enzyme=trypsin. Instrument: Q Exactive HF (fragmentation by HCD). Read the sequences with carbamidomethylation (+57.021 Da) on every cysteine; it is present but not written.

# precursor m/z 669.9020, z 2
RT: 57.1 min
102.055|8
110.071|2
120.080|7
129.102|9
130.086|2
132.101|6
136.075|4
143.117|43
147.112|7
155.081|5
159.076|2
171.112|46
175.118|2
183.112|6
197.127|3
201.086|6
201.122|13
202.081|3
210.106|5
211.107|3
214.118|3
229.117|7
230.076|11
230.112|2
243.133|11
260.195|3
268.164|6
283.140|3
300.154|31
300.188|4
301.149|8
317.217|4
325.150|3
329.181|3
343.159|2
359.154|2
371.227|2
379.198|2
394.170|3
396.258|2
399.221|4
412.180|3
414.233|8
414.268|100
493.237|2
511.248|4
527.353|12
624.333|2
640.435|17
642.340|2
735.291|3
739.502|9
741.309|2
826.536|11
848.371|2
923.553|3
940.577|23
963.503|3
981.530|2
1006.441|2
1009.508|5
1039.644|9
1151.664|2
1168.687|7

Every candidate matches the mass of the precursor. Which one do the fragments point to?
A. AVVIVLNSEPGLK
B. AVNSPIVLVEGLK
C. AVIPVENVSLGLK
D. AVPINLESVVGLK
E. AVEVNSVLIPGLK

Pick E, AVEVNSVLIPGLK.

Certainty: confident, 99%
Fragment matches: 414.27 (y4), 171.11 (b2), 143.12 (a2), 300.15 (b3), 940.58 (y9), 640.44 (y6), 201.12 (VE-CO internal), 527.35 (y5), 826.54 (y8), 1039.64 (y10), 739.50 (y7), 129.10 (y1-H2O), 102.06 (imm. E), 414.23 (NSVL internal), 301.15 (VNS internal), 1168.69 (y11), 229.12 (VE internal), 147.11 (y1), 268.16 (IPG internal), 155.08 (PG internal), 399.22 (b4), 317.22 (y3), 300.19 (y3-NH3), 260.20 (y2), 202.08 (NS internal), 325.15 (EVN-H2O internal), 923.55 (y9-NH3), 283.14 (VNS-H2O internal), 211.11 (VE-H2O internal), 214.12 (VN internal), 371.23 (a4), 396.26 (y4-H2O), 130.09 (y1-NH3), 343.16 (EVN internal), 1151.66 (y11-NH3)